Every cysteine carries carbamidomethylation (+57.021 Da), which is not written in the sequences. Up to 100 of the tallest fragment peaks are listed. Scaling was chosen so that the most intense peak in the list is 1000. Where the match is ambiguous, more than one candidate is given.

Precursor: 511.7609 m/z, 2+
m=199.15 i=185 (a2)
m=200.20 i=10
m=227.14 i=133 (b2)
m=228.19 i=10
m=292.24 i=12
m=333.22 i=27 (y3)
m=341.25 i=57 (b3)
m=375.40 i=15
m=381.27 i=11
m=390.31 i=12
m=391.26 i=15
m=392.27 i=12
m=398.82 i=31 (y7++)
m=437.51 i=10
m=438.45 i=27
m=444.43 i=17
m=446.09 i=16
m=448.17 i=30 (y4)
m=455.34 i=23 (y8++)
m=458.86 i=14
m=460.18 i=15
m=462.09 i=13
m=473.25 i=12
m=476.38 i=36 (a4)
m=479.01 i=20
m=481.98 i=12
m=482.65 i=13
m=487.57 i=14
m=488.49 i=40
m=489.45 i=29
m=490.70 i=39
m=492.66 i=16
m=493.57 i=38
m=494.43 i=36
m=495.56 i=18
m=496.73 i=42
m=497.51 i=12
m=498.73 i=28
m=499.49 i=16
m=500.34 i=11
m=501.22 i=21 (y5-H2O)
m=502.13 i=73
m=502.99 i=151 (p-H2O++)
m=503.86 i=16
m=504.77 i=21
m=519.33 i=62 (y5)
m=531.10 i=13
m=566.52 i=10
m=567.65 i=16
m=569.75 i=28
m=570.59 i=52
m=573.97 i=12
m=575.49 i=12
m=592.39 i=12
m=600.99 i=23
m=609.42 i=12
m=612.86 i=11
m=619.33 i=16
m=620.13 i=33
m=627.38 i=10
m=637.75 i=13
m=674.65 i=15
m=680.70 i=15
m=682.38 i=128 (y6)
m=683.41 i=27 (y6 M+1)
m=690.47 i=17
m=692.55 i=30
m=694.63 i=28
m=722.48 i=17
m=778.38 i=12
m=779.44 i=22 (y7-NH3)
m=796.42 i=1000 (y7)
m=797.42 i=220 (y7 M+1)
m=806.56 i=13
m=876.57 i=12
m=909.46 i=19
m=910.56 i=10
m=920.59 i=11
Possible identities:
  LINYADGEK	confident
PTMs: none
Formula: C45H71N11O16
Monoisotopic mass: 1021.5080 Da
Cleavages seen: 6 of 8
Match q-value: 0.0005
Species: Bacillus subtilis
Neutral mass: 1021.507 Da
Termini: one end was not made by the enzyme
Residues the ladder does not order: G7-K9

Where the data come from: This one is from Bacillus subtilis subsp. subtilis str. 168. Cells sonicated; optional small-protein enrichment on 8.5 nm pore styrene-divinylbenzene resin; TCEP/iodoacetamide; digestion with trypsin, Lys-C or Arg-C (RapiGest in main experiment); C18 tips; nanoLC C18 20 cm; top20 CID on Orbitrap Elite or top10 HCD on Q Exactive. Protease used: trypsin. Spectra were acquired by CID fragmentation. Fragment tolerance: 0.5 m/z.